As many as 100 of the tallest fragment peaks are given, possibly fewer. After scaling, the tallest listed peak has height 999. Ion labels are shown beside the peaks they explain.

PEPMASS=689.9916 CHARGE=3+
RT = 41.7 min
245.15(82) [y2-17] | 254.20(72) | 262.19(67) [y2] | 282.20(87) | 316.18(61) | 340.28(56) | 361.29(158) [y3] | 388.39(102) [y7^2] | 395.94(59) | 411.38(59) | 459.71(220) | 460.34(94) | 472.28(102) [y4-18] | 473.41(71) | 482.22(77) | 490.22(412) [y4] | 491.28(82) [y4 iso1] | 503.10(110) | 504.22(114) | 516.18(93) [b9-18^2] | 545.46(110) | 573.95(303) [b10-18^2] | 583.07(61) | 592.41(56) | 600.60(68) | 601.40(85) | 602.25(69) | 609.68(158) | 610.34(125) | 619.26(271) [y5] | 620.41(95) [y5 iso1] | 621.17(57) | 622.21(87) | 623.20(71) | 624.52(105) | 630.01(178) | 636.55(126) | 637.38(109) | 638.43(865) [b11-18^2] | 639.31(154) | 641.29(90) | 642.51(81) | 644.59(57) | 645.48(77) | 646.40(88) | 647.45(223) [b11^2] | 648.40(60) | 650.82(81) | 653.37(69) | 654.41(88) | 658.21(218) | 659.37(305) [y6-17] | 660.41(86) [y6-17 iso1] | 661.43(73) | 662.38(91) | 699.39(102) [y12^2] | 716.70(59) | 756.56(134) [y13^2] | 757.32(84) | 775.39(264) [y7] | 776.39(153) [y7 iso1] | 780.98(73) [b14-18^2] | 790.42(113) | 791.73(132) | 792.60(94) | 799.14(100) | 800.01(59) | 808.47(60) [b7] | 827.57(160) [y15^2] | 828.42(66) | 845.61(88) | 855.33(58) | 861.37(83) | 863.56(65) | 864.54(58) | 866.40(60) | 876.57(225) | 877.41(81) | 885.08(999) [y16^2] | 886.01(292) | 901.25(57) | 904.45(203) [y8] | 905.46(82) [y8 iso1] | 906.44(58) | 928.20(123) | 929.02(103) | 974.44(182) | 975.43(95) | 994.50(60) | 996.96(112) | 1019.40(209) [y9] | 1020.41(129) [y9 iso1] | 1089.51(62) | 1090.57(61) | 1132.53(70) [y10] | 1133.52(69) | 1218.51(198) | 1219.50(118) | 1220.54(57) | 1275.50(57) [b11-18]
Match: [+57.0215]-ELDAANHQLDEVGEEVSR
Match confidence: speculative
Alternative assignments: E[+57.0215]LDAANHQLDEVGEEVSR, speculative
Observed mass: 2066.953 Da

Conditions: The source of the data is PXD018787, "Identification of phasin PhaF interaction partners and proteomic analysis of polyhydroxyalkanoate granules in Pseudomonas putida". The specimen is from Pseudomonas putida KT2440. Recorded for this sample: strain: KT2440; material: PHA granules; medium: M63 nitrogen-limited minimal medium with 15 mM sodium octanoate; time: 24 hours; extract: sucrose gradient granule isolation. Proteolytic enzyme: trypsin. Instrument: LTQ Orbitrap Velos; fragmentation: CID. Fragments were measured at unit resolution, so match them within 0.5 m/z.